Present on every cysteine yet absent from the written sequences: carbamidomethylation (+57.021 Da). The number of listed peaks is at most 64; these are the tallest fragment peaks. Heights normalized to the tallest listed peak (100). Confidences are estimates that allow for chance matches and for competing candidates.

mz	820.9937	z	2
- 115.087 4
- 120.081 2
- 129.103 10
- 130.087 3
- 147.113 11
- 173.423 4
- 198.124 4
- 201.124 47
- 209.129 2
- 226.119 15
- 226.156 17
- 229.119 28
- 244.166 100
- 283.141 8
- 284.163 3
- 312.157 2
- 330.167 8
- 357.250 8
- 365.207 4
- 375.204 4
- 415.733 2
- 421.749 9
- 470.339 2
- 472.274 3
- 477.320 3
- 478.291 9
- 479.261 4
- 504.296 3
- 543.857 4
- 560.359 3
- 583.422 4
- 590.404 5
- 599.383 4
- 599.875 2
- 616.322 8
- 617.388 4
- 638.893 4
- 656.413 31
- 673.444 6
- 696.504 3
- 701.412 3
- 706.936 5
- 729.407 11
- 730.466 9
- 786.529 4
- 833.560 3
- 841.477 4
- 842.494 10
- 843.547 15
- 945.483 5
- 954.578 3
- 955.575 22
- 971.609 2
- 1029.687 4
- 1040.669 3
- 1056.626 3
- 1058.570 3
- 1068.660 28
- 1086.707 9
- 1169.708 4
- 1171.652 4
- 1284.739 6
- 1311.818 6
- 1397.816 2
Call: DITPQGPVHILLIPK (secure, 99%)
Formula: C77H129N19O20 | Theoretical neutral mass: 1639.9661 Da | Explained intensity: 67% | Cleavages seen: 11 of 14 | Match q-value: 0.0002 | Stretches of unproven order: D1-I2, P4-Q5, P7-V8
Peak identities: 129.10 y1-H2O, 130.09 y1-NH3, 147.11 y1, 198.12 int. PQ-CO, 201.12 a2, 226.12 int. PQ, 226.16 y2-H2O, 229.12 b2, 244.17 y2, 283.14 int. PQG, 312.16 b3-H2O, 330.17 b3, 357.25 y3, 470.34 y4, 477.32 int. HILL, 479.26 int. PQGPV, 543.86 y10(2+), 560.36 int. PVHIL, 583.42 y5, 616.32 int. PQGPVH, 656.41 y12(2+), 673.44 int. PVHILL, 696.50 y6, 706.94 y13(2+), 833.56 y7, 945.48 b9, 1029.69 y9, 1058.57 b10, 1086.71 y10, 1171.65 b11, 1284.74 b12, 1311.82 y12, 1397.82 b13

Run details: Sample organism: Arabidopsis thaliana. The sample: strain: T87 cell line; material: cultured cells; genotype: stably expressing 3xFLAG-10xHis-NRPE1 and GFP; extract: anti-FLAG affinity purified Pol V complex; medium: JPL3 medium. Enzymatic digestion was performed using trypsin. Which instrument and fragmentation? Q Exactive and HCD.